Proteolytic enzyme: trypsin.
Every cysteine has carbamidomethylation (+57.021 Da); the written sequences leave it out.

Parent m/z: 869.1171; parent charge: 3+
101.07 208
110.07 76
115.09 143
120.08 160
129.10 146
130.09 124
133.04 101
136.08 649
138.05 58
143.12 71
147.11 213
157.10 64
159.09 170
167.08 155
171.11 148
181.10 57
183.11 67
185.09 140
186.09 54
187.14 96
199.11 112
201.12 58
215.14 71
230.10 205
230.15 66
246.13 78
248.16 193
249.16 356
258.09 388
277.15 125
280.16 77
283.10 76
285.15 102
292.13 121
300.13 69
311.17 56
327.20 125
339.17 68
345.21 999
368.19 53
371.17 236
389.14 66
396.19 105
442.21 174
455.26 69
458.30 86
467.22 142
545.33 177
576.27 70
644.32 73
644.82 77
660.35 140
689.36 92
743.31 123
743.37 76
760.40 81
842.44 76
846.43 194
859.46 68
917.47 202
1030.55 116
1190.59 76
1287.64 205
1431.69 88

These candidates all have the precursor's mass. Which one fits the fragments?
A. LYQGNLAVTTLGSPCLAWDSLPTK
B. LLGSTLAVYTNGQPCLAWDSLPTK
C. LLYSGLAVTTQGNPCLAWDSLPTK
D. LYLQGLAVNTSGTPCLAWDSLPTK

A, which is LYQGNLAVTTLGSPCLAWDSLPTK. Ion matches (b and y): 18 for A, 12 for B, 12 for C and 13 for D.

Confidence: high
Explained peaks: 147.11 y1 | 248.16 y2 | 345.21 y3 | 458.30 y4 | 545.33 y5 | 660.35 y6 | 846.43 y7 | 917.47 y8 | 1030.55 y9 | 1190.59 y10 | 1287.64 y11 | 644.32 y11++ | 1431.69 y13 | 277.15 b2 | 576.27 b5 | 689.36 b6 | 760.40 b7 | 859.46 b8 | 129.10 y1-H2O | 130.09 y1-NH3 | 230.15 y2-H2O | 327.20 y3-H2O | 743.37 b7-NH3 | 842.44 b8-NH3 | 249.16 a2 | 143.12 int(AV-CO) | 157.10 int(SP-CO) | 167.08 int(SP-H2O) | 171.11 int(AV) | 181.10 int(PT-H2O) | 183.11 int(VT-H2O) | 185.09 int(SP) | 186.09 int(QG) | 187.14 int(TL-CO) | 199.11 int(PT) | 201.12 int(VT) | 215.14 int(TL) | 230.10 int(PC-CO) | 258.09 int(PC) | 285.15 int(GNL) | 292.13 int(YQ) | 300.13 int(QGN) | 371.17 int(PCL) | 389.14 int(WDS) | 442.21 int(PCLA) | 743.31 int(PCLAWD) | 101.07 immonium Q | 133.04 immonium C(cam) | 136.08 immonium Y | 159.09 immonium W | 644.82 y11++ iso1